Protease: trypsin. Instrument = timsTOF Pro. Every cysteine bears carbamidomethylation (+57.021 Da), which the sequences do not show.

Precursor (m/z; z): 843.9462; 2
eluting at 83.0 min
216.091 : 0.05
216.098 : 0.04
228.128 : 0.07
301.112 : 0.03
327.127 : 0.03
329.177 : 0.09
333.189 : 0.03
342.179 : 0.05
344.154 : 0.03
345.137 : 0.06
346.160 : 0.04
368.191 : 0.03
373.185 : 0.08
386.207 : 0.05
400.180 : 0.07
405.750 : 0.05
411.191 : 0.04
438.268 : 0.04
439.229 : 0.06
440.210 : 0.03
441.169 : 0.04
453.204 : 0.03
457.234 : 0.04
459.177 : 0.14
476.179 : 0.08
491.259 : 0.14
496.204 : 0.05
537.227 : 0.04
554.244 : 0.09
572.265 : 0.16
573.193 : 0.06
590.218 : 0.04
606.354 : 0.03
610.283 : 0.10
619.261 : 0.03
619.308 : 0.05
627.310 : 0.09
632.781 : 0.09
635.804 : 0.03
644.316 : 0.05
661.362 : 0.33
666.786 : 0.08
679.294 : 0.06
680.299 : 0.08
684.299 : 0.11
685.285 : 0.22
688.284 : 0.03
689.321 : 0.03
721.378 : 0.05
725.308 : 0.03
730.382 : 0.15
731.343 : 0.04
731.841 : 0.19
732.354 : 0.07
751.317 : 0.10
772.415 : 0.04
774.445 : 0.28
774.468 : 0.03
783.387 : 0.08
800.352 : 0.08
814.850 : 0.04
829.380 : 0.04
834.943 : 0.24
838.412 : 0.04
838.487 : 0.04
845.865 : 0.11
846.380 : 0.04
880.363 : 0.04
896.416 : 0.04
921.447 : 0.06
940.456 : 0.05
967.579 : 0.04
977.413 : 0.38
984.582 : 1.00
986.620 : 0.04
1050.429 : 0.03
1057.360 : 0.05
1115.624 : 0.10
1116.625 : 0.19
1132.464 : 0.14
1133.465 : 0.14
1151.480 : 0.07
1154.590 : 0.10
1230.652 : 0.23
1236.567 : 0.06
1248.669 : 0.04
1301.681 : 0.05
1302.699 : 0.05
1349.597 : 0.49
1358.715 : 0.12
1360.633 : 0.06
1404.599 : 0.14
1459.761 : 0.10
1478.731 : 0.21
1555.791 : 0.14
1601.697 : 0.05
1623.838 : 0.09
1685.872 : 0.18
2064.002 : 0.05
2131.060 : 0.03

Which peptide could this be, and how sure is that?
LNTGADMPILGLGTWK (99%)

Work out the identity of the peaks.
* 329.177 = b3
* 333.189 = y2
* 344.154 = internal NTGA
* 345.137 = internal TGAD
* 368.191 = b4-H2O
* 386.207 = b4
* 439.229 = b5-H2O
* 440.210 = b5-NH3
* 457.234 = b5
* 491.259 = y4
* 554.244 = b6-H2O
* 572.265 = b6
* 661.362 = y6
* 685.285 = b7-H2O
* 721.378 = y14-H2O^2
* 730.382 = y14^2
* 774.445 = y7
* 800.352 = b8
* 834.943 = precursor-H2O^2
* 896.416 = b9-NH3
* 984.582 = y9
* 1115.624 = y10
* 1230.652 = y11
* 1301.681 = y12
* 1358.715 = y13
* 1459.761 = y14
* 1555.791 = y15-H2O
Probably co-isolated: YGGGFHSTQDTILTLEALTEYSK, charge 3, m/z 844.41; its peaks: b6 619.261, y8 940.456, b10 1050.429, y10 1154.590